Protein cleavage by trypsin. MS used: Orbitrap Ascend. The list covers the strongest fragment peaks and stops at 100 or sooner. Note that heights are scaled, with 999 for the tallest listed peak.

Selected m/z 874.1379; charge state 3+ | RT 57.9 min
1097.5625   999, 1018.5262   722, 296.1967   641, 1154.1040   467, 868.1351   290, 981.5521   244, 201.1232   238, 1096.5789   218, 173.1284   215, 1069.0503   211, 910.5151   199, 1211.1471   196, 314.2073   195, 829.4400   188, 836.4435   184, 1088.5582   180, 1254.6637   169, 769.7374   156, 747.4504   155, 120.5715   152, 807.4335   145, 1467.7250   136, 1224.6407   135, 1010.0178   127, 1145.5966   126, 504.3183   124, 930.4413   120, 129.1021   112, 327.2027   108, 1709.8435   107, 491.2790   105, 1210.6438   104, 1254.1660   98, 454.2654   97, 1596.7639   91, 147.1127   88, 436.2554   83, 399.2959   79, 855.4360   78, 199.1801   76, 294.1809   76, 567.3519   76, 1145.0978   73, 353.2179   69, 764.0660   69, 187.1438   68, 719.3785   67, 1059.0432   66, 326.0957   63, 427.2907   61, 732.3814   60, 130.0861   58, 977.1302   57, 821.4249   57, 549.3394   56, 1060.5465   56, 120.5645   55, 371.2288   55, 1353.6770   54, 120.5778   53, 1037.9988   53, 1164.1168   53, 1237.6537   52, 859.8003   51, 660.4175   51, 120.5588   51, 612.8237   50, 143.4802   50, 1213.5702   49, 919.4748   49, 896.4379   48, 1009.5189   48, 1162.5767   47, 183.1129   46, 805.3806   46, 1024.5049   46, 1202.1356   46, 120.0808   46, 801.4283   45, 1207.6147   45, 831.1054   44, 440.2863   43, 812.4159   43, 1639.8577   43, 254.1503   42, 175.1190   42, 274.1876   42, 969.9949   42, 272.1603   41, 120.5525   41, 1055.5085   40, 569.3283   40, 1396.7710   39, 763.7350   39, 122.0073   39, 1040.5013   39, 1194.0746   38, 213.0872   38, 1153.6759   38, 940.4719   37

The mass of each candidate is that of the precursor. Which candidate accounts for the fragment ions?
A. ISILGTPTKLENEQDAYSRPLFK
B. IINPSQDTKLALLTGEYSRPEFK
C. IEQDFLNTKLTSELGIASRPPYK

A, ISILGTPTKLENEQDAYSRPLFK.

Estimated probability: 0.99
What each peak is:
F immonium 120.0808
y1-H2O+ 129.1021
y1-NH3+ 130.0861
y1+ 147.1127
a2+ 173.1284
b2-H2O+ 183.1129
b2+ 201.1232
internal LGT-H2O 254.1503
internal LGT 272.1603
y2+ 294.1809
b3-H2O+ 296.1967
b3+ 314.2073
internal PTK 327.2027
internal KLE-H2O 353.2179
internal KLE 371.2288
a4+ 399.2959
b4+ 427.2907
internal PTKL 440.2863
y8++ 491.2790
y4+ 504.3183
b6-H2O+ 567.3519
internal PTKLE 569.3283
y10++ 612.8237
y5+ 660.4175
y6+ 747.4504
y20+++ 769.7374
y21+++ 807.4335
y22+++ 836.4435
y14++ 855.4360
precursor-H2O+++ 868.1351
y7+ 910.5151
y15++ 919.4748
y16++ 969.9949
y8+ 981.5521
y17-H2O++ 1009.5189
y17-NH3++ 1010.0178
y17++ 1018.5262
b19++ 1059.0432
y18-NH3++ 1060.5465
y18++ 1069.0503
y19-H2O++ 1088.5582
y9+ 1096.5789
y19++ 1097.5625
y20-H2O++ 1145.0978
y20-NH3++ 1145.5966
b11+ 1153.6759
y20++ 1154.1040
b21++ 1164.1168
y21-NH3++ 1202.1356
y10-NH3+ 1207.6147
y21++ 1210.6438
y21++ isotope 1211.1471
y10+ 1224.6407
b22++ 1237.6537
y22++ 1254.1660
y22++ isotope 1254.6637
y11+ 1353.6770
b13+ 1396.7710
y12+ 1467.7250
y13+ 1596.7639
b15+ 1639.8577
y14+ 1709.8435